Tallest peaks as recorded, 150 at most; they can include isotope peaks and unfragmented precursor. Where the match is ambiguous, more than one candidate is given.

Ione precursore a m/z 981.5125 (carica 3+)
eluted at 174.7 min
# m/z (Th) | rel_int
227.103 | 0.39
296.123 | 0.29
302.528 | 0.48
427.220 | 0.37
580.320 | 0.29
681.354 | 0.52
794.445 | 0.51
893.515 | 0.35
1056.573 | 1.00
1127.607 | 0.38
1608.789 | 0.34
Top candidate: DLPESIVIVGAGAIGM[Oxidation]EFAYVLTNYGVK
How sure: 60%
Neutral mass: 2941.516 Da
Annotated peaks: 227.10 is PE internal | 427.22 is LPES internal | 580.32 is y5 | 681.35 is y6 | 794.45 is y7 | 893.52 is y8 | 1056.57 is y9 | 1127.61 is y10

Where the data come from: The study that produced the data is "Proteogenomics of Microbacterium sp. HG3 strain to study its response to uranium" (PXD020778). This sample is of Microbacterium sp. origin. The sample: strain: HG3. Cleavage enzyme: trypsin. The instrument in this experiment was Q Exactive HF.